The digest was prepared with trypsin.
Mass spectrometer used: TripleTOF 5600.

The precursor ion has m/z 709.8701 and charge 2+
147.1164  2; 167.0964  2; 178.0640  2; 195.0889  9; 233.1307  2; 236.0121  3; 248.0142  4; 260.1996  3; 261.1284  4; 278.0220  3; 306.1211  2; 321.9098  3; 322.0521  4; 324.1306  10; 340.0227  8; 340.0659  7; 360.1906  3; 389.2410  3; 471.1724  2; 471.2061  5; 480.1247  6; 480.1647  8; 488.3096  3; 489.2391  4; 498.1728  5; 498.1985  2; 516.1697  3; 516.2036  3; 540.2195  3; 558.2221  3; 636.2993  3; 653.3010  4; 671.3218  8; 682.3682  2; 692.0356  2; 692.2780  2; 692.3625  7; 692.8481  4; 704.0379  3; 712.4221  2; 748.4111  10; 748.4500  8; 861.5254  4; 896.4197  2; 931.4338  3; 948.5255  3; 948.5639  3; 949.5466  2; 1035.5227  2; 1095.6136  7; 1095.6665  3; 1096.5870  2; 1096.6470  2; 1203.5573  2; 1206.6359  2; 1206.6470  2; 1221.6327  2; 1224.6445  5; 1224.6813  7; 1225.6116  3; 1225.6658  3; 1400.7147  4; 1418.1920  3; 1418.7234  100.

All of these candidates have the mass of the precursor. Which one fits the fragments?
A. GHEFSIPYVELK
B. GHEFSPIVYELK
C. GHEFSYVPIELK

Answer: A
How many b and y ions does each candidate match? 13 for A, 9 for B and 9 for C.

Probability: 99%
Annotation:
m/z 324.1306: b3
m/z 748.4111: y6
m/z 195.0889: b2
m/z 671.3218: b6
m/z 1095.6136: y9
m/z 1224.6445: y10
m/z 471.2061: b4
m/z 653.3010: b6-18
m/z 489.2391: int PYVE
m/z 558.2221: b5
m/z 948.5255: y8
m/z 540.2195: b5-18
m/z 260.1996: y2
m/z 360.1906: int PYV
m/z 389.2410: y3
m/z 931.4338: b8
m/z 488.3096: y4
m/z 1206.6359: y10-18
m/z 306.1211: b3-18